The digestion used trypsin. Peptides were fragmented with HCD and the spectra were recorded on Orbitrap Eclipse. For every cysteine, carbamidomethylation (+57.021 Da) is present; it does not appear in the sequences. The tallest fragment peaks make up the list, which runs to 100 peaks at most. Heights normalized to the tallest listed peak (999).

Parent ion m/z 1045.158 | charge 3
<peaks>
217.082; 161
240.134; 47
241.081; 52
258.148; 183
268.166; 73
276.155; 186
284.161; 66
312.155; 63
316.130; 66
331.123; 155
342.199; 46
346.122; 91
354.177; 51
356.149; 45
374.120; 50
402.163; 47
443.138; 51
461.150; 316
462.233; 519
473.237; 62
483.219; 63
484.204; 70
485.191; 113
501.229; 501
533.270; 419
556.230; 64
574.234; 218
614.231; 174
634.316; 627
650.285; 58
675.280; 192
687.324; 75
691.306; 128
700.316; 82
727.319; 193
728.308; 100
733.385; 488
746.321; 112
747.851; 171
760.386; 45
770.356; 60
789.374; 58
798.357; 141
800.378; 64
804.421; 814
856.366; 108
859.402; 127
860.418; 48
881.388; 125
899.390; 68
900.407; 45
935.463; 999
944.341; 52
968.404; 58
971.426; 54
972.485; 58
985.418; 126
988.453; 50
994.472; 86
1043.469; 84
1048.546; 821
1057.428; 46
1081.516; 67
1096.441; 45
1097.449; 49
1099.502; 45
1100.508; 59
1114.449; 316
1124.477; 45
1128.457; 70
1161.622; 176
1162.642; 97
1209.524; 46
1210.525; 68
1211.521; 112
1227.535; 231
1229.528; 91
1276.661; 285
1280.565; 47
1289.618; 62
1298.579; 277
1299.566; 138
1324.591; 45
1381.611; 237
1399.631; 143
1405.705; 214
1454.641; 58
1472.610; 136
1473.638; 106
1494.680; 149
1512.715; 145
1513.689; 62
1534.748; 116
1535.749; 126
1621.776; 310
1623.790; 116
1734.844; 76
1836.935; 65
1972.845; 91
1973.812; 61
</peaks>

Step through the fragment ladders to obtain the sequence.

The precursor ion at m/z 1045.158 carries charge 3+, so its neutral mass is 3132.452 Da.

y ladder (C-terminus first), start = water + proton (19.018):
y2 276.155: +257.137 = a gap that fits E + K, or R + T (order open)
y3 462.233: +186.078 = W
y4 533.270: +71.037 = A
y5 634.316: +101.046 = T
y6 733.385: +99.069 = V
y7 804.421: +71.036 = A
y8 935.463: +131.042 = M
y9 1048.546: +113.083 = L/I
y10 1161.622: +113.076 = L/I
y11 1276.661: +115.039 = D
y12 1405.705: +129.044 = E
y13 1534.748: +129.043 = E
y14 1621.776: +87.028 = S
y15 1734.844: +113.068 = L/I
Remainder from the last y ion to MH+: 1398.62 = residues left unassigned

Reading from the N-terminal end, the b series starts at a proton (1.007):
b? 258.148: +257.141 = a gap that fits E + K, or R + T (order open)
b? 501.229: +243.081 = a gap that fits D + Q, or E + N, or G + W (order open)
b? 727.319: +226.090 = a gap that fits E + P (order open)
b? 856.366: +129.047 = E
b? 985.418: +129.052 = E
b? 1114.449: +129.031 = E
b? 1227.535: +113.086 = L/I
b? 1298.579: +71.044 = A
b? 1399.631: +101.052 = T
b? 1512.715: +113.084 = L/I
b? 1972.845: +460.130 = residues left unassigned

Together the steps give (257.141 Da)(243.081 Da)(226.090 Da)EEELATLSEEDLLMAVTAW(257.137 Da), with each open stretch written as its mass. Each L may be isoleucine.

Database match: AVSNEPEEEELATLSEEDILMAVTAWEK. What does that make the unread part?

257.141 = AVS (calculated 257.138)
243.081 = NE (calculated 243.086)
226.090 = PE (calculated 226.095)
257.137 = EK (calculated 257.138)
Whole peptide: calculated 3132.470 Da, measured 3132.452.

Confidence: 0.99
Fragment matches: y8 at 935.463, y9 at 1048.546, y7 at 804.421, y5 at 634.316, y3 at 462.233, b5 at 501.229, y6 at 733.385, y4 at 533.270, b10 at 1114.449, SEED internal at 461.150, y14 at 1621.776, y11 at 1276.661, b12 at 1298.579, b13-H2O at 1381.611, b11 at 1227.535, y12 at 1405.705, b7 at 727.319, y2 at 276.155, b3 at 258.148, y10 at 1161.622, PEEEE internal at 614.231, SE internal at 217.082, SNE internal at 331.123, b14-H2O at 1494.680, b14 at 1512.715, b13 at 1399.631, y13 iso1 at 1535.749, b9 at 985.418, y13 at 1534.748, b8 at 856.366, SEE internal at 346.122, b18 at 1972.845, y15 at 1734.844, b5-NH3 at 484.204, b11-NH3 at 1210.525, WE internal at 316.130, b5-H2O at 483.219, a5 at 473.237, b4-H2O at 354.177, EED internal at 374.120, y26³⁺ at 988.453, b10-H2O iso1 at 1097.449, b3-H2O at 240.134, b12-H2O at 1280.565, DIL internal at 342.199, b11-H2O at 1209.524, b10-H2O at 1096.441